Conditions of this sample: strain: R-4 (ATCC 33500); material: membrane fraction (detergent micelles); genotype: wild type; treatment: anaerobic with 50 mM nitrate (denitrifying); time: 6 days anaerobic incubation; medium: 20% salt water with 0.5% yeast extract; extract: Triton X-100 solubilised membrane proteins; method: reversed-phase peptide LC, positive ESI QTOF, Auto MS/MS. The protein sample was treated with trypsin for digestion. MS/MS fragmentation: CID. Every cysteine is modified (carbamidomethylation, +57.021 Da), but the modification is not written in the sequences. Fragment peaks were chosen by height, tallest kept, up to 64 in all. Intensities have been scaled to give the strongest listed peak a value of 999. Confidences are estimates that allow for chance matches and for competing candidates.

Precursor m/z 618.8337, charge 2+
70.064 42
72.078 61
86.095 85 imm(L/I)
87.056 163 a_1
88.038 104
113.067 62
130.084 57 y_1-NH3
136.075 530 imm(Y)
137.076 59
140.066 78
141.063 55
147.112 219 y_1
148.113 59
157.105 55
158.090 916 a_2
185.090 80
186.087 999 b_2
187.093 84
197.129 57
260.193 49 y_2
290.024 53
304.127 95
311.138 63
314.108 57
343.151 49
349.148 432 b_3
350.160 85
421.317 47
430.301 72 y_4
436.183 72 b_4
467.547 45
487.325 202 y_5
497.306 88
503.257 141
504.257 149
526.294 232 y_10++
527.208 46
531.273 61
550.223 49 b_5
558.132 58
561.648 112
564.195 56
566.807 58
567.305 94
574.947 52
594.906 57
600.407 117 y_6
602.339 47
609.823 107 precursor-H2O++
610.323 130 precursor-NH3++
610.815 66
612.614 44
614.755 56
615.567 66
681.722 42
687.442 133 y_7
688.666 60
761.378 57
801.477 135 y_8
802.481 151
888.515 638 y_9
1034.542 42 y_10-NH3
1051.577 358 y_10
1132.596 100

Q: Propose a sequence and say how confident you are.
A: NAYSNSLGGLIK
Match confidence: almost certain, 99%

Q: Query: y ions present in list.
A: y1, y2, y4, y5, y6, y7, y8, y9 and y10.

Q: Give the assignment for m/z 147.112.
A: Ion y_1 is the peak at m/z 147.112: the last residue (K), charge 1+.